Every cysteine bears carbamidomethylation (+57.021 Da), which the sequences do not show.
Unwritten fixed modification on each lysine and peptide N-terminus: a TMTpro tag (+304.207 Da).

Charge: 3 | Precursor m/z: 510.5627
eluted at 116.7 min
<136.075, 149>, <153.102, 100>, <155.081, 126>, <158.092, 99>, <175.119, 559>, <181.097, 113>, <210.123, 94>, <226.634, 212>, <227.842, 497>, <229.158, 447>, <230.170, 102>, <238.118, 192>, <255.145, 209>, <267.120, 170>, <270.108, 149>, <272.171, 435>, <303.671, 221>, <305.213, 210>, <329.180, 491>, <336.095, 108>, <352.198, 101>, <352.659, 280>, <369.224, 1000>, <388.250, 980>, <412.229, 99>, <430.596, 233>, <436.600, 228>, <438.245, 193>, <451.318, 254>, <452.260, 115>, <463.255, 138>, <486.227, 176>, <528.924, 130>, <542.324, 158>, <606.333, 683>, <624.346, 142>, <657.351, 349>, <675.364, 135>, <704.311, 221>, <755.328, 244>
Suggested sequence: T[+79.9663]PGDAPGT[+79.9663]PPR
Match confidence: confident
Other contenders: nothing close
Mass error: +0.9 ppm | Cleavages seen: 6 of 10 | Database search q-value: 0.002 | Protein: Undifferentiated embryonic cell transcription factor 1 (UTF1, Q5T230) | Position in protein: 28-38 | Species: Homo sapiens | Order not shown by the fragments: P2-D4, P6-T8
Peak labels:
<136.075, 149> [?], <153.102, 100> [?], <155.081, 126> [internal PG], <158.092, 99> [y1-NH3], <175.119, 559> [y1], <181.097, 113> [?], <210.123, 94> [?], <226.634, 212> [y4-H3PO4²⁺], <227.842, 497> [?], <229.158, 447> [?], <230.170, 102> [?], <238.118, 192> [?], <255.145, 209> [y2-NH3], <267.120, 170> [?], <270.108, 149> [internal PGD], <272.171, 435> [y2], <303.671, 221> [y6-H3PO4²⁺], <305.213, 210> [cleaved tag], <329.180, 491> [?], <336.095, 108> [internal PGT[+79.9663]], <352.198, 101> [y3-NH3], <352.659, 280> [y6²⁺], <369.224, 1000> [y3], <388.250, 980> [?], <412.229, 99> [?], <430.596, 233> [?], <436.600, 228> [?], <438.245, 193> [?], <451.318, 254> [?], <452.260, 115> [y4-H3PO4], <463.255, 138> [?], <486.227, 176> [b1], <528.924, 130> [?], <542.324, 158> [b3-H3PO4], <606.333, 683> [y6-H3PO4], <624.346, 142> [?], <657.351, 349> [b4-H3PO4], <675.364, 135> [?], <704.311, 221> [y6], <755.328, 244> [b4]

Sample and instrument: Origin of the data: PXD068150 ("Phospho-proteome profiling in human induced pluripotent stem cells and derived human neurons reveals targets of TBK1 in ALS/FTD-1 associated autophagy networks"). Derived from Homo sapiens. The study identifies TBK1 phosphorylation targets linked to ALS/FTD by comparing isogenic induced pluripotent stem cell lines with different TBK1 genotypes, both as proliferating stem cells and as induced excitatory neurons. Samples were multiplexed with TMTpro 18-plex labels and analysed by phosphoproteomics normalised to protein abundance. Conditions of this sample: method: TMTpro 18-plex, Orbitrap HCD MS2. Digestion: trypsin. Method used for fragmentation: HCD.